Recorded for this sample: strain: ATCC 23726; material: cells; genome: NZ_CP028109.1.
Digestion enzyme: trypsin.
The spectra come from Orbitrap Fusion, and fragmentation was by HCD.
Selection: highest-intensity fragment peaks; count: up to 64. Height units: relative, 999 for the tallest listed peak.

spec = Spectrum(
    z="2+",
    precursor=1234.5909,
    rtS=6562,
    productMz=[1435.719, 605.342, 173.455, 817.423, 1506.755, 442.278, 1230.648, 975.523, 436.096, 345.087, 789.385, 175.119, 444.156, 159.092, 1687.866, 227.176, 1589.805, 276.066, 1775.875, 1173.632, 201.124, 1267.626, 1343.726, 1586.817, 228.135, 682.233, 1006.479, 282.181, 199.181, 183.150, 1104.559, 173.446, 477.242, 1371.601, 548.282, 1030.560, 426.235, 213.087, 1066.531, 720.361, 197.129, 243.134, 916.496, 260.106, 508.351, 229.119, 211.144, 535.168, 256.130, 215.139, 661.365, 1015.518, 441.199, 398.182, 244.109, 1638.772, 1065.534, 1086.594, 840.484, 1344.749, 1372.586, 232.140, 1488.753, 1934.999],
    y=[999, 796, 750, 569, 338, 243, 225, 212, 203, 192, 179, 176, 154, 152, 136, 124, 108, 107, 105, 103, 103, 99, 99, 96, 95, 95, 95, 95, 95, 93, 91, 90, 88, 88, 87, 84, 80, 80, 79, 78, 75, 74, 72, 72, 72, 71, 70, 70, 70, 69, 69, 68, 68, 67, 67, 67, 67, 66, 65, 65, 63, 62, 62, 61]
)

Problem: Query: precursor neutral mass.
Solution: It is 2467.167 Da, since (m/z − 1.00728) × 2 gives that value.

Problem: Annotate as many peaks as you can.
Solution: y1 = 175.119, y2 = 232.140, b2 = 276.066, b3 = 436.096, y4 = 442.278, b4 = 535.168, y5 = 605.342, b5 = 682.233, y6 = 720.361, y7 = 817.423, y8 = 916.496, y10 = 1086.594, y11 = 1173.632, y12 = 1230.648, y13 = 1343.726, y15 = 1586.817, y16 = 1687.866

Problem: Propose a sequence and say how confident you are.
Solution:
1) C(+57.02)DC(+57.02)VFVTNEIGSGLVPDYPLGR | 90%
Likely co-fragmented peptide: WGATTLWM(+15.99)APAYEGTGVIAGSASR [z=2] - b2 = 244.109, y5 = 477.242, y6 = 548.282, y7 = 661.365, y11 = 975.523, y12 = 1104.559, y13 = 1267.626, y15 = 1435.719, y16 = 1506.755